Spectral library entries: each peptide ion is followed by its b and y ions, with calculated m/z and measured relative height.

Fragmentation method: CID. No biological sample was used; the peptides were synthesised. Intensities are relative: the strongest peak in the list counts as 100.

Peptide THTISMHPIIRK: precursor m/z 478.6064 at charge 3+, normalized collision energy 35
239.114 [26] b2+
313.721 [31] y5++
340.162 [4] b3+
382.250 [4] y6++
404.692 [11] b7++
416.298 [12] y3+
447.771 [3] y7++
453.246 [3] b4+
491.287 [5] y8++
509.761 [1] b9++
529.382 [4] y4+
540.278 [1] b5+
547.829 [13] y9++
598.353 [100] y10++
626.435 [37] y5+
644.353 [10] b11++
666.882 [1] y11++
671.318 [5] b6+
763.494 [2] y6+
808.377 [6] b7+

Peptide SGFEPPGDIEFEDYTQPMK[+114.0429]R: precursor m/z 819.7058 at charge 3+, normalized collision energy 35
292.129 [6] b3+
323.179 [1] y4++
421.172 [17] b4+
518.225 [2] b5+
519.263 [1] y7++
576.777 [2] y8++
641.298 [2] y9++
645.350 [9] y4+
672.299 [1] b7+
714.832 [2] y10++
773.409 [3] y5+
779.354 [3] y11++
787.326 [4] b8+
835.896 [4] y12++
874.456 [2] y6+
893.409 [1] y13++
921.920 [2] y14++
970.446 [5] y15++
1018.973 [100] y16++
1037.520 [1] y7+
1083.494 [17] y17++
1157.028 [1] y18++

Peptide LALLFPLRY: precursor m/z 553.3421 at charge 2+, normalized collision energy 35
182.081 [22] y1+
185.128 [7] b2+
298.213 [39] b3+
338.182 [7] y2+
348.197 [4] y5++
404.739 [13] y6++
411.297 [41] b4+
451.266 [4] y3+
461.281 [26] y7++
462.805 [76] b8++
496.800 [28] y8++
548.319 [46] y4+
655.418 [2] b6+
695.388 [100] y5+
768.502 [4] b7+
808.472 [24] y6+
921.556 [15] y7+
924.603 [22] b8+
992.593 [4] y8+